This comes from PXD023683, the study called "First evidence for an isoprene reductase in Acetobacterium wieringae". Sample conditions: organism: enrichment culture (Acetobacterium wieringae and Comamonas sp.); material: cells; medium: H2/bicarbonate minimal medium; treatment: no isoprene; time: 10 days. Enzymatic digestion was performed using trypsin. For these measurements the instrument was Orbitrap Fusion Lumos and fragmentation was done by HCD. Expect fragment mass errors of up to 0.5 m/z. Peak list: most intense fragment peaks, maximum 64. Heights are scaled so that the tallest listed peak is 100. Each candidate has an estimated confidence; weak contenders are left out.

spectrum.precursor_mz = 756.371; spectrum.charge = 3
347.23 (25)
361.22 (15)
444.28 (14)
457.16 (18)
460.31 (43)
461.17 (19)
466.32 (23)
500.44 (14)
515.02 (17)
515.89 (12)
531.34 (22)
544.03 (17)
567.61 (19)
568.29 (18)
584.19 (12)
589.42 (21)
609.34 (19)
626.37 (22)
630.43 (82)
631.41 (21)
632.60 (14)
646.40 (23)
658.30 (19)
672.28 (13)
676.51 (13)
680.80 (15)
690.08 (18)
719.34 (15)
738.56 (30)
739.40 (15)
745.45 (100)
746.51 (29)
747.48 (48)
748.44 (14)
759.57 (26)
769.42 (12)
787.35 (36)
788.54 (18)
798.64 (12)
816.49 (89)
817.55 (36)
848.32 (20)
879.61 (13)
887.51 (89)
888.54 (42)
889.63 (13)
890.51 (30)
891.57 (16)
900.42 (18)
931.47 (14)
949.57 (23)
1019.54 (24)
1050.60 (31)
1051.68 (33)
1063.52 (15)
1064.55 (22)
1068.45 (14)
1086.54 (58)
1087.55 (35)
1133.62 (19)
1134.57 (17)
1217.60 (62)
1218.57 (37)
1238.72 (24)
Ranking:
  RTAMESATTNANEMIDGLTLK, 99%
Modifications: none; Theoretical neutral mass: 2266.0933 Da; Intensity explained: 25%; Cleavages seen: 14 of 20; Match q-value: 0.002; Order not shown by the fragments: R1-M4, G17-L18, T19-K21
Fragment assignments:
* 747.48 = b7
* 460.31 = b4
* 890.51 = y8
* 759.57 = y7
* 1019.54 = y9
* 646.40 = y6
* 949.57 = b9
* 531.34 = y5
* 589.42 = b5
* 848.32 = b8
* 658.30 = b6-H2O
* 567.61 = y10++
* 1133.62 = y10
* 891.57 = y8 iso1
* 1063.52 = b10
* 361.22 = y3
* 931.47 = b9-H2O
* 748.44 = b7 iso1
* 676.51 = b6